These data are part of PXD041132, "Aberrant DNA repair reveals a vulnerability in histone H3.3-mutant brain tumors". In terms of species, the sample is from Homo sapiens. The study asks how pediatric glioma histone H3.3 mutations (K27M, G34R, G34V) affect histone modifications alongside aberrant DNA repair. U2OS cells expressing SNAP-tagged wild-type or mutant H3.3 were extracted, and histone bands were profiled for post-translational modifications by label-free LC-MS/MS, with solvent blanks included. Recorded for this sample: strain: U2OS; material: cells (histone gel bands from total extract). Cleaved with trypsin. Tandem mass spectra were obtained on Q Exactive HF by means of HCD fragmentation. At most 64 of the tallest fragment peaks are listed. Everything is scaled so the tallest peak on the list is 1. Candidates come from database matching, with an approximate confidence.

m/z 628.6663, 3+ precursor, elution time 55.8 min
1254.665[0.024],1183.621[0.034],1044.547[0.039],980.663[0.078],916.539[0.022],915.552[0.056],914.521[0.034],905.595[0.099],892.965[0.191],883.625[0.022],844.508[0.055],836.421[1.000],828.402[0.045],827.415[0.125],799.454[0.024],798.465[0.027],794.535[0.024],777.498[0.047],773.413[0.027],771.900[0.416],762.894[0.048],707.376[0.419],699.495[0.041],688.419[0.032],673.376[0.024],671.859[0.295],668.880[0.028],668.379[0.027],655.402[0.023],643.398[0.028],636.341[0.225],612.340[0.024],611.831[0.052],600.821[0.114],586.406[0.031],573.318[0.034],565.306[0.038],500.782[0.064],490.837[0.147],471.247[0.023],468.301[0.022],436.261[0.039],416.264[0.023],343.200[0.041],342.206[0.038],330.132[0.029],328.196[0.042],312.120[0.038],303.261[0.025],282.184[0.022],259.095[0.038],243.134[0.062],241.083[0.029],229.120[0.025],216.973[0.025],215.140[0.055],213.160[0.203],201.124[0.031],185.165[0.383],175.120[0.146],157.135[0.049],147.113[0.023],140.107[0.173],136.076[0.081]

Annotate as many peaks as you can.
{"175.120": "y(1)", "185.165": "a(2)", "213.160": "b(2)", "215.140": "LE-CO internal", "241.083": "EE-H2O internal", "243.134": "LE internal", "259.095": "EE internal", "312.120": "EEA-H2O internal", "330.132": "EEA internal", "342.206": "b(3)", "416.264": "y(3)", "436.261": "y(7)²⁺", "471.247": "b(4)", "500.782": "y(8)²⁺", "565.306": "y(9)²⁺", "600.821": "y(10)²⁺", "636.341": "y(11)²⁺", "671.859": "y(12)²⁺", "707.376": "y(13)²⁺", "762.894": "y(14)-H2O²⁺", "771.900": "y(14)²⁺", "827.415": "y(15)-H2O²⁺", "836.421": "y(15)²⁺", "892.965": "y(16)²⁺", "1183.621": "y(10)-NH3"}

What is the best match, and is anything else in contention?
VLEEAAAAEEGLRELQR (confidence 99%)

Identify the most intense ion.
The ion y(15)²⁺ accounts for m/z 836.421: the last 15 residues (EEAAAAEEGLRELQR), charge 2+.

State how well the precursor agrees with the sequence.
Calculation gives m/z 628.6656, hence an error of +1.2 ppm.

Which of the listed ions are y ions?
y1, y3, y7, y8, y9, y10, y11, y12, y13, y14, y15 and y16.

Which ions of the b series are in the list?
b2, b3 and b4.